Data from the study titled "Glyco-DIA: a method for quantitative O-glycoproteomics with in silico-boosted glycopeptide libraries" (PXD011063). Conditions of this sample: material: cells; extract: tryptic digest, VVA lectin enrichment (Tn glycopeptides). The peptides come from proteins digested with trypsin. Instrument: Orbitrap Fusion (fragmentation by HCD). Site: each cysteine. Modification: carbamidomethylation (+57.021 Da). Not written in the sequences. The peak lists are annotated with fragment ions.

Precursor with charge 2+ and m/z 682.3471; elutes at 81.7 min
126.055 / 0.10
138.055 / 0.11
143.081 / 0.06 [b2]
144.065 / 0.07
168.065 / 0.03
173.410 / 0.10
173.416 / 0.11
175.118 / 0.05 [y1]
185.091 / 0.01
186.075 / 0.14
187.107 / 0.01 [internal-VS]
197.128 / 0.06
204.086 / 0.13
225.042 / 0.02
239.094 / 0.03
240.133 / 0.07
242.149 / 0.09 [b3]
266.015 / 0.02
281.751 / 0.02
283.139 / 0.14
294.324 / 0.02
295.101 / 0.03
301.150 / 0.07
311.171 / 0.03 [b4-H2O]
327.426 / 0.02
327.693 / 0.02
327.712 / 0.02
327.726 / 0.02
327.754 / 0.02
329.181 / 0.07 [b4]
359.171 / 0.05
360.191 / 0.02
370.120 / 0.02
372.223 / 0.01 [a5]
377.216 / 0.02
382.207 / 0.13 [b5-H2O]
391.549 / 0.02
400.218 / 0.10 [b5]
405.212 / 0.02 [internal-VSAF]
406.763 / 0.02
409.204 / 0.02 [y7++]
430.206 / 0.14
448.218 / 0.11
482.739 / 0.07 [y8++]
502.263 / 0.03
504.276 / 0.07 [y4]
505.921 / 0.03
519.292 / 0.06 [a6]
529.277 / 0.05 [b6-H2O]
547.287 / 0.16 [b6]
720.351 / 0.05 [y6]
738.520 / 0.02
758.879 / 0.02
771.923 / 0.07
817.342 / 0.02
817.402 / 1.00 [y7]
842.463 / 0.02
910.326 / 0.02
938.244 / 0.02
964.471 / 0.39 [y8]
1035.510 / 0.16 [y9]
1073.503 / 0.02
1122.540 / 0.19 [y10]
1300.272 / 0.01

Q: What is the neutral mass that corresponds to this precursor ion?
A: From (m/z − 1.00728) × 2 we get 1362.680 Da.

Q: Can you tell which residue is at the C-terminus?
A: Residue: arginine (R).

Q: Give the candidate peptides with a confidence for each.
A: AAVSAFPTDSLER
Assignment confidence: confident

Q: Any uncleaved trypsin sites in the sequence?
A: No missed cleavages.

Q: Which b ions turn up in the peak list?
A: b2, b3, b4, b5 and b6.

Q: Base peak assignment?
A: Identity of m/z 817.402: y7 - the last 7 residues (PTDSLER), charge 1+.

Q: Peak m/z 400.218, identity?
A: m/z 400.218 represents b5, namely the first 5 residues (AAVSA), charge 1+.